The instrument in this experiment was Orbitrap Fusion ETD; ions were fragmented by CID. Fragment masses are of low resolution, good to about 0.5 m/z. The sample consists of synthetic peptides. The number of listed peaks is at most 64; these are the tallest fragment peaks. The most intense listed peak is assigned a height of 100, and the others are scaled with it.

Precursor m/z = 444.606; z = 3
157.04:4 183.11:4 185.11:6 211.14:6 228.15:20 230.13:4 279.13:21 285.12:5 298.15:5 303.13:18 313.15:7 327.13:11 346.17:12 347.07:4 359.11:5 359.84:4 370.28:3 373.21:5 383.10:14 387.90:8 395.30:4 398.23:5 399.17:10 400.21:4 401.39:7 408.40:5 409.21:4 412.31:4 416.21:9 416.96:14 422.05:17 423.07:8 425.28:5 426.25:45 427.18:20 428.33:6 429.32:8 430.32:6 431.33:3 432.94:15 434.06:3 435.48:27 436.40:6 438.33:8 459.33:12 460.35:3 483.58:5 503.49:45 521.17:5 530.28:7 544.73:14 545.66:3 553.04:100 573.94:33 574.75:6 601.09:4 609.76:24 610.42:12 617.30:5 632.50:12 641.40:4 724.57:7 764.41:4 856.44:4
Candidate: LNVLKFSAIAQK
Confidence: 99%
PTMs: none
Cleavages seen: 8 of 11
Observed mass: 1330.796 Da
Annotation:
553.04: y10++
503.49: y9++
609.76: y11++
228.15: b2
383.10: y7++
346.17: y3
459.33: y4
327.13: b3
530.28: y5
211.14: b2-NH3
617.30: y6
764.41: y7
460.35: y4 M+1